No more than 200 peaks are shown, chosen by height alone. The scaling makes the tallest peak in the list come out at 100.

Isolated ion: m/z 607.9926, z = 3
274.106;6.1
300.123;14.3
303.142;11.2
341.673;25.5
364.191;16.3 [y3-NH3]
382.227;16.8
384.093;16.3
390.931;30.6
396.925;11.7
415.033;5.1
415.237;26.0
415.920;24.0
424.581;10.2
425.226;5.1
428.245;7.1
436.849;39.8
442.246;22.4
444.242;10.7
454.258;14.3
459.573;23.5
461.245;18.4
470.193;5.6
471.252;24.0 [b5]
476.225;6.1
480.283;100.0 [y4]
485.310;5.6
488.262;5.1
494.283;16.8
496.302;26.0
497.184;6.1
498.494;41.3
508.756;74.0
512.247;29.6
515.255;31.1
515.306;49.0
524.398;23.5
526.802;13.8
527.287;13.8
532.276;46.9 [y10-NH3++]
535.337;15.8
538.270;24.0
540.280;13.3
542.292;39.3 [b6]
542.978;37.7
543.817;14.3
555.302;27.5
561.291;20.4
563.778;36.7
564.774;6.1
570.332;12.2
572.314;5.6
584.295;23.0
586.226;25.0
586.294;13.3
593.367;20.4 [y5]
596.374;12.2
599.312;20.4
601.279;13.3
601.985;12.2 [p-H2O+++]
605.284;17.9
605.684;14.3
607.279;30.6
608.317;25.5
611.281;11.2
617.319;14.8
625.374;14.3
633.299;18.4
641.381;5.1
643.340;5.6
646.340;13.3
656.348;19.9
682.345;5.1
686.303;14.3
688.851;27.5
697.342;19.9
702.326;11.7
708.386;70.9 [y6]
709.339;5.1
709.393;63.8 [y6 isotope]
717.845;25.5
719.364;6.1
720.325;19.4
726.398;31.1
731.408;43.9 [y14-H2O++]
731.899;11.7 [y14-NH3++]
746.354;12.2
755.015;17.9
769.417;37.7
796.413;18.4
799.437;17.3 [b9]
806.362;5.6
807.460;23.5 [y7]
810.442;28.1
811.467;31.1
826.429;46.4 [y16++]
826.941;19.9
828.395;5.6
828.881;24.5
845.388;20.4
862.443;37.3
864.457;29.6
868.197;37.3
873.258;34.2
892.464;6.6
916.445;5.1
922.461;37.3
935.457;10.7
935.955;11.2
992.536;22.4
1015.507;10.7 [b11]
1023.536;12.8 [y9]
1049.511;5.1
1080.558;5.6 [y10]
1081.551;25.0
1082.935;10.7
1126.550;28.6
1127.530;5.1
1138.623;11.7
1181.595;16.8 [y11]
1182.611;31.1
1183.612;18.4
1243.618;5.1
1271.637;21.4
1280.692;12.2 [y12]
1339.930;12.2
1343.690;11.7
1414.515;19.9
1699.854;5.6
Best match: VADGKAVTGTDVDIVFSK 99%
Modified residues: none | Precursor mass error: +2.2 ppm | Matched intensity: 23% | Bond coverage: 10 of 17 | Observed mass: 1820.956 Da | Order not shown by the fragments: V1-A2, D3-K5, T10-D11, V15-K18

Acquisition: Sample: Ovis aries. Digest: trypsin. Tandem mass spectra were obtained on timsTOF Pro.